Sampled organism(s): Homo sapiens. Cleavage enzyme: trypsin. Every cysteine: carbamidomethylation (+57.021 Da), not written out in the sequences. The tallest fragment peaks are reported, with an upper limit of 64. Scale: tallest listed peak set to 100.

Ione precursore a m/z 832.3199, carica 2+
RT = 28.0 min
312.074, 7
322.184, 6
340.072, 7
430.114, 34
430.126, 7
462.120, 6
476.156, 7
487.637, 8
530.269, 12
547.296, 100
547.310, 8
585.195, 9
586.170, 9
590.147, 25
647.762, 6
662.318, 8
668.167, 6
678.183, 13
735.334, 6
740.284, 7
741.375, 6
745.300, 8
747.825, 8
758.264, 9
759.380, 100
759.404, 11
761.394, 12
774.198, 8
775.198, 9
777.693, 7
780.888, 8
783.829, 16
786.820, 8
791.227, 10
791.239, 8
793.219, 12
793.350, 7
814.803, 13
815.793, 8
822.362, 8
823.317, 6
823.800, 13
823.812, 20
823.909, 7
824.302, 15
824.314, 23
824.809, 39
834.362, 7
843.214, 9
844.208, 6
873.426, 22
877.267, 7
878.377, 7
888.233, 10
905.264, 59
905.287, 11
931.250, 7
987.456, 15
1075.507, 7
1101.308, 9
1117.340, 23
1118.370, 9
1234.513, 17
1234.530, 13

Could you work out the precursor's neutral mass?
Using (m/z − 1.00728) × 2, the mass is 1662.625 Da.

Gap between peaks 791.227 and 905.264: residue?
Observed 114.037, residue mass 114.043, matched to asparagine (N).

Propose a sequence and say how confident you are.
WY(ph)CSNNPDPQFR (0.98)

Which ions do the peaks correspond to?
[(322.184, "y2"), (430.114, "b2"), (476.156, "internal CSNN"), (530.269, "y4-NH3"), (547.296, "y4"), (590.147, "b3"), (662.318, "y5"), (741.375, "y6-H2O"), (759.380, "y6"), (774.198, "b5-NH3"), (791.227, "b5"), (823.317, "prec-H2O++"), (823.812, "prec-NH3++"), (824.314, "prec-NH3++ iso1"), (824.809, "prec-NH3++ iso2"), (873.426, "y7"), (877.267, "a6"), (888.233, "b6-NH3"), (905.264, "b6"), (987.456, "y8"), (1117.340, "b8"), (1234.530, "y10")]

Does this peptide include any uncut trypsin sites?
No missed cleavages.

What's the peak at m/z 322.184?
At m/z 322.184: y2, corresponding to the last 2 residues (FR), charge 1+.

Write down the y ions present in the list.
y2, y4, y5, y6, y7, y8 and y10.

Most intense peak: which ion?
m/z 547.296 corresponds to y4, i.e. the last 4 residues (PQFR), charge 1+.